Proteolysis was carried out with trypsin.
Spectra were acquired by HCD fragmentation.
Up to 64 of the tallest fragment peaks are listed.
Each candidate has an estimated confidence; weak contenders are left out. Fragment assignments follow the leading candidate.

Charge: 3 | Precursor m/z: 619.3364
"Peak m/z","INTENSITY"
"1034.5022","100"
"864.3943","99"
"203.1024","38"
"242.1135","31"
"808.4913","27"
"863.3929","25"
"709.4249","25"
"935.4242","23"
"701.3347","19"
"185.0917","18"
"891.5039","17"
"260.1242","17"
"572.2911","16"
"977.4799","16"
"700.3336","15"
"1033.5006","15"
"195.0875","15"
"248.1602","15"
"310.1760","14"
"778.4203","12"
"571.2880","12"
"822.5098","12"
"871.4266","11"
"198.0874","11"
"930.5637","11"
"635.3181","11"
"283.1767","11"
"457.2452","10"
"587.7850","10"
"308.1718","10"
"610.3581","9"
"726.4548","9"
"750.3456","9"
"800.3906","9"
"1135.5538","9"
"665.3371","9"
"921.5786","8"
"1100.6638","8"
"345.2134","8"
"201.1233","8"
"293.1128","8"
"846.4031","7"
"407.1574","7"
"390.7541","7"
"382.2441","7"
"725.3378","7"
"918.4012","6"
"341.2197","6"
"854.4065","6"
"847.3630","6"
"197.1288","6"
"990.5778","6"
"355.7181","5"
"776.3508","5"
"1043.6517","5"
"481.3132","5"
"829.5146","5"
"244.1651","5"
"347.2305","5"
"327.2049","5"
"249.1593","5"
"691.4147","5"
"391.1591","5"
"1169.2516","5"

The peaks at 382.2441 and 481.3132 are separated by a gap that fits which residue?
Gap: 99.0691 | Match: valine (V) | Residue mass: 99.0684

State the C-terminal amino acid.
Residue: lysine (K).

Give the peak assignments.
635.3181 [y5], 750.3456 [y6 +D], 864.3943 [y7 +N], 935.4242 [y8 +A], 197.1288 [b2 +VP], 382.2441 [b4 +GK], 481.3132 [b5 +V], 709.4249 [b7 +VE], 808.4913 [b8 +V], 921.5786 [b9 +L], 800.3906 [y7-CH4SO], 847.3630 [y7-NH3], 871.4266 [y8-CH4SO], 918.4012 [y8-NH3], 691.4147 [b7-H2O], 283.1767 [internal-PGK], 610.3581 [internal-PGKVVE]

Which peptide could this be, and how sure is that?
VPGKVVEVLANDNQM[+15.9949]VK
Confidence: firm, 99%
Probable second peptide in the scan: TTGLYENFYK (2+, m/z 618.30): 203.1024 [b2], 260.1242 [b3], 310.1760 [y2], 457.2452 [y3], 571.2880 [y4], 700.3336 [y5], 863.3929 [y6], 1033.5006 [y8]